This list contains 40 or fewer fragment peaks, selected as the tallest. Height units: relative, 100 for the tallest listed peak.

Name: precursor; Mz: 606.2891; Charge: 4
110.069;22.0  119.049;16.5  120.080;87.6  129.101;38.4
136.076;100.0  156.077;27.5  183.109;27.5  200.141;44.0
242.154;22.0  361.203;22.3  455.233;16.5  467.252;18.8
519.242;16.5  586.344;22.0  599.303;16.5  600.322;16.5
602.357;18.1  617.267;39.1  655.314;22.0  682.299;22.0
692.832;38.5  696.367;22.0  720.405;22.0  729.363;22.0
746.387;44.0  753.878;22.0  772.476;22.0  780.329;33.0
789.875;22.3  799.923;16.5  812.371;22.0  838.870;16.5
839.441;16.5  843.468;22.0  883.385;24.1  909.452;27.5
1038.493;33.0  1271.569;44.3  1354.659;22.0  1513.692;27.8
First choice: NIKENFYELTDFKYPSNYH
Confidence in the match: 0.90
Modifications: none
Elemental formula: C113H156N26O34
Error: -0.2 ppm
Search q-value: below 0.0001
Observed mass: 2421.127 Da
Order not shown by the fragments: N1-N5, T10-K13, P15-Y18
Annotated peaks:
- 110.069: immonium H
- 120.080: immonium F
- 136.076: immonium Y
- 156.077: y1
- 200.141: a2
- 455.233: b7(2+)
- 519.242: y8-H2O(2+)
- 599.303: b5
- 617.267: y5
- 692.832: y11(2+)
- 729.363: b6-NH3
- 746.387: b6
- 780.329: y6
- 838.870: y13(2+)
- 909.452: b7
- 1038.493: b8
- 1271.569: y10
- 1513.692: y12

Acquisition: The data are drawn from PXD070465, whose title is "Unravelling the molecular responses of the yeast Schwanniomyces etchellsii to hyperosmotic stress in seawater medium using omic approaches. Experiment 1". The sample: organism: Schwanniomyces etchellsii; strain: CECT 11406; material: yeast cells. Digest: trypsin. Analysis was carried out on TripleTOF 6600+.